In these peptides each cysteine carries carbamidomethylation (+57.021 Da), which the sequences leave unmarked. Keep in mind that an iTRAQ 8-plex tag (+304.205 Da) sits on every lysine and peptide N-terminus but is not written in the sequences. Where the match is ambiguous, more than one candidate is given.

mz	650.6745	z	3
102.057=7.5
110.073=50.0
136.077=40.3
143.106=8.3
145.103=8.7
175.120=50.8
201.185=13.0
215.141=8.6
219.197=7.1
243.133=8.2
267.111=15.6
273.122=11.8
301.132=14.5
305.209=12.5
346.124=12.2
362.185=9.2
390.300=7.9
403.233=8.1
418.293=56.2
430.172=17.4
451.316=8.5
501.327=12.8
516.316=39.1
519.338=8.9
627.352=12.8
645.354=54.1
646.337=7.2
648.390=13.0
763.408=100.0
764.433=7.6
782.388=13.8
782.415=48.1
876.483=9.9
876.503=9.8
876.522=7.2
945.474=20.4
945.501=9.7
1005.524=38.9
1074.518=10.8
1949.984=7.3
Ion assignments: 110.073 = imm. H | 136.077 = imm. Y | 175.120 = y_1 | 243.133 = internal-LE | 273.122 = y_2-NH3 | 305.209 = cleaved tag | 346.124 = internal-TED | 390.300 = a_1 | 403.233 = y_3 | 418.293 = b_1 | 430.172 = internal-EYH | 501.327 = b_2-H2O | 516.316 = y_4 | 519.338 = b_2 | 627.352 = y_5-H2O | 645.354 = y_5 | 648.390 = b_3 | 763.408 = b_4 | 782.415 = y_6 | 876.503 = b_5 | 945.474 = y_7 | 1005.524 = b_6 | 1074.518 = y_8
Match: LTEDLEYHELLDR
Confidence: 99%
PTMs: only the fixed ones; Formula: C79[13C]7H136N21[15N]O29; Monoisotopic mass: 1949.0049 Da; Matched intensity: 80%; Backbone bonds with an ion: 11 of 12; Protein: Oxysterol-binding protein (OSBP, A0ABI8APW9); Residues: 451-463; Precursor neutral mass: 1949.002 Da; Order taken from the database: L11-D12

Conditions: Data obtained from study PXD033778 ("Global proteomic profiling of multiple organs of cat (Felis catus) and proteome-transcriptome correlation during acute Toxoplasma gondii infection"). Material from Felis catus was analysed. The sample: time: 7 days post-infection. Proteolysis was carried out with trypsin. The instrument in this experiment was TripleTOF 5600.